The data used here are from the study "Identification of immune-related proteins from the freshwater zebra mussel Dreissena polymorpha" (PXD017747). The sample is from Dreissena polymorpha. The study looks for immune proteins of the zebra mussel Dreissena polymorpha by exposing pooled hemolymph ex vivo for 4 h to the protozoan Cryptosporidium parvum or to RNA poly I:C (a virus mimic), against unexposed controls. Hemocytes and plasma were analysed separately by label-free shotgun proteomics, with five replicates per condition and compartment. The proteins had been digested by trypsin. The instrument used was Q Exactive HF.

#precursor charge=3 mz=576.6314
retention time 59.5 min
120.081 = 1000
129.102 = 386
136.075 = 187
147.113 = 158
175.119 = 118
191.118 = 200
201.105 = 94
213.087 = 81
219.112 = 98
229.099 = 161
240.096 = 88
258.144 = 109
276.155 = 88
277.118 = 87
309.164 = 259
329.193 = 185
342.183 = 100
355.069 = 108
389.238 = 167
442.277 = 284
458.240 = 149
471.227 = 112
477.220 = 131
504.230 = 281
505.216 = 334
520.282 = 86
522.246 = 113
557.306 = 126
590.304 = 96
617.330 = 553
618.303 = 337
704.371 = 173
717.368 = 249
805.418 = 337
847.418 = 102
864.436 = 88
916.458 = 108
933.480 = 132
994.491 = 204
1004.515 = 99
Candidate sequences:
1) QQQHLVFETPMLEK (prob. 99%)
Molecular formula: C77H122N20O23S
Backbone bonds with an ion: 8 of 13
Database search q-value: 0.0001
From protein: VWFD domain-containing protein (DPMN_105036, A0A9D4H8U5)
Location: 222-235
Species: Dreissena polymorpha
Peak labels: 120.081 (immonium F), 617.330 (y5), 129.102 (y1-H2O), 618.303 (b5-NH3), 505.216 (b4-NH3), 504.230 (b4-H2O), 309.164 (y5^2), 717.368 (b6-NH3), 994.491 (y8), 389.238 (y3), 229.099 (int(PM)), 147.113 (y1), 522.246 (b4), 471.227 (int(PMLE)), 258.144 (y2-H2O), 847.418 (y7), 342.183 (int(PML)), 201.105 (int(PM-CO)), 240.096 (b2-NH3), 864.436 (b7-NH3), 276.155 (y2), 277.118 (int(FE)), 520.282 (y4)
Looks chimeric with: FAQTFDIGPR, charge 2, m/z 576.30; its peaks: 175.119 (y1), 219.112 (b2), 329.193 (y3), 442.277 (y4), 557.306 (y5), 704.371 (y6), 805.418 (y7), 933.480 (y8), 1004.515 (y9)